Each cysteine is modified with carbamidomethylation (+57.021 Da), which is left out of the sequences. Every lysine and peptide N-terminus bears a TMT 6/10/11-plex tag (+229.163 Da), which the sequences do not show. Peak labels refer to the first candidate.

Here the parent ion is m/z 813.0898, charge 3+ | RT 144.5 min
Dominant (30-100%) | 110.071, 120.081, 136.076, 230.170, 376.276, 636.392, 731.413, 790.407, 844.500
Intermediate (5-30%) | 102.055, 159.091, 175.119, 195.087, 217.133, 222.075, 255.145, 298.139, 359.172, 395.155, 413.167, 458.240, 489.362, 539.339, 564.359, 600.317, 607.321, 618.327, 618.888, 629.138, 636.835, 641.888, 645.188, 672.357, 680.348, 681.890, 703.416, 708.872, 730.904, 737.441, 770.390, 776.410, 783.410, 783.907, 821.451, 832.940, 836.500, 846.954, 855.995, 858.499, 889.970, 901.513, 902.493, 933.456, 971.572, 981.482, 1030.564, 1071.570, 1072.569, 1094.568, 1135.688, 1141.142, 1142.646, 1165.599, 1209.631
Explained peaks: 175.12 = y1 | 607.32 = y5 | 821.45 = y7 | 981.48 = y8 | 1094.57 = y9 | 1165.60 = y10 | 618.33 = b4 | 731.41 = b5 | 844.50 = b6 | 901.51 = b7 | 1030.56 = b8 | 255.15 = y2-NH3 | 600.32 = b4-H2O | 703.42 = a5 | 102.06 = immonium E | 120.08 = immonium F | 230.17 = intact tag
Peptide matches: {"EATSLLGENQALCTITSFPR": "very high, 99%"}
Modified residues: only the fixed ones
Backbone bonds with an ion: 11 of 19
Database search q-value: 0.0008
Taxon: Felis catus
Neutral mass: 2436.248 Da
Order not fixed by the main ion series: E1-S4, N9-Q10, T14-I15, T16-P19

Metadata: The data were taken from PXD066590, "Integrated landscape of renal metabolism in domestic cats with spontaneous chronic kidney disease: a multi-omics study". The sample originates from Felis catus. Conditions of this sample: material: kidney medulla. enzyme=trypsin. The instrument used was Orbitrap Fusion Lumos.